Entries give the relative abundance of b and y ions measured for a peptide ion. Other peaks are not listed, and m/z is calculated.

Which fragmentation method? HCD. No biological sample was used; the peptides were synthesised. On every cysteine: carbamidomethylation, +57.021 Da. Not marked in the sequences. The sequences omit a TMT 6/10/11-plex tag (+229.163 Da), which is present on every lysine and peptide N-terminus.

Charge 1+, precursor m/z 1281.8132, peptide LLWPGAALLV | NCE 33
231.170	6	y2
343.254	38	b1
456.338	68	b2
640.403	17	y7
642.418	100	b3
796.492	7	b5
867.529	16	b6
938.566	19	b7
1051.650	14	b8
1164.734	16	b9

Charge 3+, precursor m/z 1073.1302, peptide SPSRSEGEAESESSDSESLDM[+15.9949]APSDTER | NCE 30
405.209	29	y3
437.235	14	b6^2+
530.267	14	b8^2+
630.307	29	b10^2+
704.321	43	y6
738.344	29	b12^2+
775.358	14	y7
882.890	100	b15^2+
922.393	29	y8
990.927	43	b17^2+
1034.443	29	b18^2+
1037.420	14	y9
1090.985	14	b19^2+
1148.499	100	b20^2+
1237.536	14	y11
1257.535	29	b22^2+
1407.091	14	b25^2+
1453.611	29	y13

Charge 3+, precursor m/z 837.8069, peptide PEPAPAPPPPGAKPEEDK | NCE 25
376.276	26	y1
456.266	53	b2
491.303	4	y2
602.353	6	y6^2+
620.345	5	y3
624.355	27	b4
763.435	12	y10^2+
792.445	69	b6
811.961	17	y11^2+
833.490	57	b13^2+
846.441	32	y5
860.488	100	y12^2+
889.498	6	b7
944.533	25	y14^2+
946.538	7	b15^2+
980.051	2	y15^2+
1011.059	6	b16^2+
1028.578	56	y16^2+
1068.573	31	b17^2+
1203.698	4	y6
1308.715	3	b12
1428.810	11	y9
1525.863	14	y10
1622.915	9	y11
1719.968	4	y12

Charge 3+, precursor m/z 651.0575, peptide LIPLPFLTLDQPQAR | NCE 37
175.119	12	y1
246.156	3	y2
343.254	22	b1
456.338	65	b2
471.267	30	y4
553.391	7	b3
599.326	38	y5
666.475	100	b4
714.353	35	y6
827.437	16	y7
910.596	21	b6
928.485	29	y8
1041.569	12	y9
1188.637	4	y10